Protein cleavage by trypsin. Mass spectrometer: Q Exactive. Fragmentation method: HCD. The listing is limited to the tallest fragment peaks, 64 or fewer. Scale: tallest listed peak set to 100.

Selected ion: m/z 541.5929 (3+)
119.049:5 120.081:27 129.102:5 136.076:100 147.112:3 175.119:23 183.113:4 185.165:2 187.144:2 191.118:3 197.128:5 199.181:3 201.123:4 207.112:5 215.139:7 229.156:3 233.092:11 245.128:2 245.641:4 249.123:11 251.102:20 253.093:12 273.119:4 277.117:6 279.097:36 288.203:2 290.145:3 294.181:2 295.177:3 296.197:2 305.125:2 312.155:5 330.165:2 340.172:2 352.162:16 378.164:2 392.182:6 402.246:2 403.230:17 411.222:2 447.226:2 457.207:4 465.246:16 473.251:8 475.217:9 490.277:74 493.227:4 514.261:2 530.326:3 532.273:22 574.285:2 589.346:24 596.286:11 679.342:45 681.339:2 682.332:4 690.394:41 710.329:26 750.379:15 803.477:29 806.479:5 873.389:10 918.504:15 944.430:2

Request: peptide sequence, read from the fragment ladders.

The precursor, m/z 541.5929 with charge state 3+, has neutral mass 1621.757 Da.

For the y series, read from the C-terminus and start from water plus a proton (19.018):
y1 175.119: +156.101 = R
y2 290.145: +115.026 = D
y3 403.230: +113.085 = L/I
y4 532.273: +129.043 = E
y5 679.342: +147.069 = F
y6 750.379: +71.037 = A
Mass difference, last y ion to MH+: 872.39 = an unread stretch

For the b series, read from the N-terminus and start from a proton (1.007):
b2 253.093: +252.086 = possibly D + H
b3 352.162: +99.069 = V
b4 465.246: +113.084 = L/I
b5 596.286: +131.040 = M
b6 710.329: +114.043 = N
b7 873.389: +163.060 = Y
b8 944.430: +71.041 = A

So far the sequence reads [gap 252.086]VLMNYAFELDR, with masses in place of the unread parts. Leu and Ile weigh the same, so both are written L.

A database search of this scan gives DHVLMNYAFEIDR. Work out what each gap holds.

252.086: DH, 252.086 by calculation
The whole peptide comes to 1621.756 Da, against 1621.757 measured.

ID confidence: near certain
Labelled peaks: 136.076 is immonium Y | 679.342 is y5 | 120.081 is immonium F | 710.329 is b6 | 175.119 is y1 | 532.273 is y4 | 403.230 is y3 | 465.246 is b4 | 352.162 is b3 | 750.379 is y6 | 253.093 is b2 | 596.286 is b5 | 249.123 is internal FE-CO | 873.389 is b7 | 277.117 is internal FE | 682.332 is a6 | 273.119 is y2-NH3 | 290.145 is y2 | 514.261 is y4-H2O | 340.172 is y5++ | 944.430 is b8